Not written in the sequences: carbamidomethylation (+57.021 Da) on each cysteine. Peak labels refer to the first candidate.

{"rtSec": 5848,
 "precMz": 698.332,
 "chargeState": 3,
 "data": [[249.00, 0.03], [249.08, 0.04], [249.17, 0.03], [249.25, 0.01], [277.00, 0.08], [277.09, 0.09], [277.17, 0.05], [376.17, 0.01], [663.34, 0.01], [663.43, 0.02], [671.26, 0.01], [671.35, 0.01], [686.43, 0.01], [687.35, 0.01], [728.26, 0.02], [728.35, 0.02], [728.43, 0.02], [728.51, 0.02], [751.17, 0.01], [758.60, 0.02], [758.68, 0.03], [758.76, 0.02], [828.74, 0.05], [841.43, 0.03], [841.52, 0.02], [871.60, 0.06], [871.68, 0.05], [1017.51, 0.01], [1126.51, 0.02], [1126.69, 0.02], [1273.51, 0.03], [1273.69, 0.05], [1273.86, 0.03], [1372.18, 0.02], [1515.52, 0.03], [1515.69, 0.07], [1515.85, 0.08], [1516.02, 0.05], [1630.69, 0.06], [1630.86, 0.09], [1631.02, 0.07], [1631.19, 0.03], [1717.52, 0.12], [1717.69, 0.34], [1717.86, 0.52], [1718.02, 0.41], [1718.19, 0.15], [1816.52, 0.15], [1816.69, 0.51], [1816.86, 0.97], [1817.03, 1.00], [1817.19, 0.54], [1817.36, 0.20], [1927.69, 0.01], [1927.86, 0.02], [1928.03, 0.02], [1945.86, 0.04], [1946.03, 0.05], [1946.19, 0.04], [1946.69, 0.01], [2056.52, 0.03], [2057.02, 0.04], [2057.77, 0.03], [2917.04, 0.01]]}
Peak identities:
671.35  y5
728.43  y6 +G
841.43  y7 +L
1126.69  y10 +GLD
1273.69  y11 +F
1515.85  y13 +IE
758.68  y13²⁺
1630.86  y14 +D
1717.86  y15 +S
1817.03  y16 +V
1946.03  y17 +E
277.09  b2 +FE
376.17  b3 +V
1927.86  y17-H2O
249.08  a2
Sequences that fit:
1. FEVSDIEFGLDLGTEHER, 99%
Modifications: none | Matched intensity: 31% | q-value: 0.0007

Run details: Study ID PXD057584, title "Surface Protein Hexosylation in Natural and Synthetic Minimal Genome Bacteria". Species listed for the study: Mycoplasmoides genitalium G37 and Mycoplasma mycoides subsp. capri str. GM12. Peptides were produced with trypsin as the protease. Data acquired on LTQ Orbitrap Velos Pro. Fragments were measured at unit resolution, so match them within 0.5 m/z.